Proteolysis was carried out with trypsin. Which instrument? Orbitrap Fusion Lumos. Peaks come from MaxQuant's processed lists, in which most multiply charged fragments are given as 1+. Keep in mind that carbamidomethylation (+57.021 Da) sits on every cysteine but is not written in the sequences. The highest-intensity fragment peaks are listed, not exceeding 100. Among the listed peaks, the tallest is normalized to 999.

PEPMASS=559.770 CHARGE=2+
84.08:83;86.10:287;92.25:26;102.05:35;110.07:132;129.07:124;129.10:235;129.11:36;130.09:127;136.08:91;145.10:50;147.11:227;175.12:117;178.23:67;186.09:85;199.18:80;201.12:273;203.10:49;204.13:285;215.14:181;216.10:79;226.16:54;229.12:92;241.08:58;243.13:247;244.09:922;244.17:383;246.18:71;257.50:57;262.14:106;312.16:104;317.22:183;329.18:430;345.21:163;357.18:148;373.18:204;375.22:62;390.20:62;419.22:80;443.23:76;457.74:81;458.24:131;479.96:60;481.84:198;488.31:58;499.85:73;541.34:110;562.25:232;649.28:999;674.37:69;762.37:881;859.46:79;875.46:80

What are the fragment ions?
84.08 imm. K-NH3, 86.10 imm. L/I, 129.07 b2, 129.10 y1-H2O, 130.09 y1-NH3, 147.11 y1, 201.12 LS internal, 216.10 a3, 229.12 DI internal, 244.09 b3, 262.14 y2, 329.18 a4, 357.18 b4, 373.18 y3-NH3, 390.20 y3, 562.25 y5, 649.28 y6, 762.37 y7, 875.46 y8

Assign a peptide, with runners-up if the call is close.
1. AGDILSGDQDK (99%)